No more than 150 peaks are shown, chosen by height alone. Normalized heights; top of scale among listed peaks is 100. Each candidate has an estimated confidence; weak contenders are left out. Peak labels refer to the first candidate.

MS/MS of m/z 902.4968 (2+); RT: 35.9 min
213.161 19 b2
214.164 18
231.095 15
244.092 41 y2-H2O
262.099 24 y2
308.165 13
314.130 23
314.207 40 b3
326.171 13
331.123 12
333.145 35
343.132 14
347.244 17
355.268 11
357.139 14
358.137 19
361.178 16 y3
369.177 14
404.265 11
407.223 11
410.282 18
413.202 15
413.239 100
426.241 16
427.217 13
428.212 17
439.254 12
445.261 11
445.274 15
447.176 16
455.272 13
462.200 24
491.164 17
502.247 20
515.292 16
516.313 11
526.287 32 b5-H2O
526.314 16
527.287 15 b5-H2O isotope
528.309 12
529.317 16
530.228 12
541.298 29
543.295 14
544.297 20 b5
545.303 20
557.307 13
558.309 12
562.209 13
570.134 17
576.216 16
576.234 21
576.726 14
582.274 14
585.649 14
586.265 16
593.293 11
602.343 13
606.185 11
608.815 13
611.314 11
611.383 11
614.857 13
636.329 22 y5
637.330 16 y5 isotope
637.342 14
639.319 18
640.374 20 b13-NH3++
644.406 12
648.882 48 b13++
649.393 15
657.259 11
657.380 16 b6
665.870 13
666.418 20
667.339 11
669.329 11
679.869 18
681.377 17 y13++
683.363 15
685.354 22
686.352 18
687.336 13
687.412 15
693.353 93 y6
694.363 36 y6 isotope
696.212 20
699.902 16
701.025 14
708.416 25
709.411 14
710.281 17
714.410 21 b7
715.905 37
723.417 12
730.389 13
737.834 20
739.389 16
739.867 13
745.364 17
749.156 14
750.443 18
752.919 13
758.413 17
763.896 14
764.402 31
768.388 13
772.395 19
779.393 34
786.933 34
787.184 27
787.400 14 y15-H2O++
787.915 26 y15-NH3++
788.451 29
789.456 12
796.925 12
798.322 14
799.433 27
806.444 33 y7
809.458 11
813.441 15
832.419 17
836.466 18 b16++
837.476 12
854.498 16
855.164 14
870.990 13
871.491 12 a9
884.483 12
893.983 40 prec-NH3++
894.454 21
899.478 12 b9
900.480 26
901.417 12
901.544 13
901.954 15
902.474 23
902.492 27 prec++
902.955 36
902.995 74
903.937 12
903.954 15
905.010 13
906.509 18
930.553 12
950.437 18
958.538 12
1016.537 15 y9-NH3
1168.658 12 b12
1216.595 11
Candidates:
1. VITETLGGQVLGKFVEN (prob. 0.99)
Mods: none
Molecular formula: C81H134N20O26
Mass error: +0.7 ppm
Bonds covered: 14 of 16
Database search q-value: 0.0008
Order taken from the database: V1-I2, G8-Q9

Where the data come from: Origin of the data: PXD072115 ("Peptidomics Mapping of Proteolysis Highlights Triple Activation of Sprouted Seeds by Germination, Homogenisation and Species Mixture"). What were the spectra measured on? timsTOF Pro.